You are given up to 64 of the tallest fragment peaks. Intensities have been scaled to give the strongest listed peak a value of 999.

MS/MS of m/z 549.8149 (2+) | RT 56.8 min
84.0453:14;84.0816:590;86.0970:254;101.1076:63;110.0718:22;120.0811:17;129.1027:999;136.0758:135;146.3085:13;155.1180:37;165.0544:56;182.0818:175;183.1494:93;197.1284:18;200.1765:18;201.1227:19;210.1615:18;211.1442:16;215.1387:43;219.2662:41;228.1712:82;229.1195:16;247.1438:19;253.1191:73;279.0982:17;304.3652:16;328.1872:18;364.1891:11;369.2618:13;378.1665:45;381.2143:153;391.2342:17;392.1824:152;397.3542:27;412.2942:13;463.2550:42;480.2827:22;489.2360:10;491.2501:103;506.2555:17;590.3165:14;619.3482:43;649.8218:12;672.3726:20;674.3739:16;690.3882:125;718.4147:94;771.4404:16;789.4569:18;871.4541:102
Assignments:
| m/z | ion |
|---|---|
| 182.0818 | y1 |
| 253.1191 | y2 |
| 381.2143 | y3 |
| 480.2827 | y4 |
| 871.4541 | y7 |
| 228.1712 | b2 |
| 391.2342 | b3 |
| 619.3482 | b5 |
| 718.4147 | b6 |
| 364.1891 | y3-NH3 |
| 463.2550 | y4-NH3 |
| 690.3882 | y6-H2O |
| 210.1615 | b2-H2O |
| 211.1442 | b2-NH3 |
| 489.2360 | b4-NH3 |
| 101.1076 | a1 |
| 200.1765 | a2 |
| 328.1872 | int. DLV |
| 378.1665 | int. VYD |
| 392.1824 | int. YDL |
| 412.2942 | int. LVKA |
| 491.2501 | int. VYDL |
| 84.0816 | imm. K-NH3 |
| 86.0970 | imm. L/I |
| 136.0758 | imm. Y |
Leading candidate: KVYDLVKAY
Estimated probability: 99%
Modified residues: none | Elemental formula: C53H83N11O14 | Theoretical neutral mass: 1097.6121 Da | Share of listed intensity explained: 60% | Bonds covered: 6 of 8 | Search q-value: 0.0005 | Taxon: Homo sapiens

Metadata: Material from Homo sapiens was analysed. Sample conditions: extract: MHC class I immunoprecipitated peptides. The samples were not digested with a protease. These spectra were measured on orbitrap.